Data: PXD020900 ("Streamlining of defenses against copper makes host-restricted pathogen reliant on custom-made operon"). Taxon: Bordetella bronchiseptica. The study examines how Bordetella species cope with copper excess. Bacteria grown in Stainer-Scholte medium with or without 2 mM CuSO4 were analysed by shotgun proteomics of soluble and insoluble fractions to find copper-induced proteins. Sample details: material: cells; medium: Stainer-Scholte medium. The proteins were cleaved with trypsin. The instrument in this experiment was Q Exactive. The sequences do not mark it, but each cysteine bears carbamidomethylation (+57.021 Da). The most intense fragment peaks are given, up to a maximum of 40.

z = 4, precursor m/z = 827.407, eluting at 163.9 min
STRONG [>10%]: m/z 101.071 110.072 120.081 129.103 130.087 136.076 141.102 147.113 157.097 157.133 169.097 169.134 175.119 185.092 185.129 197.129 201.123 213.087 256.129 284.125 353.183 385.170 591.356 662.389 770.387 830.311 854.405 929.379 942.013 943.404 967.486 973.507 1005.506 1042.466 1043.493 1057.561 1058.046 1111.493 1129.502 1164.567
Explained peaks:
147.113	y1 +K
591.356	y5
662.389	y6 +A
1005.506	y18++
197.129	b2 +VP
929.379	b9
1042.466	b10 +L
1129.502	b11 +S
129.103	y1-H2O
130.087	y1-NH3
973.507	y18-CH4SO++
1111.493	b11-H2O
169.134	a2
256.129	int SPA
284.125	int PGE
353.183	int SPAP
385.170	int PGET
110.072	imm. H
Ranking:
* VPGETNTDDLSPAPDATTRPDIPM[Oxidation]HALAM[Oxidation]LK (confidence 90%)
Calculated mass: 3305.5908 Da
Bond coverage: 8 of 30
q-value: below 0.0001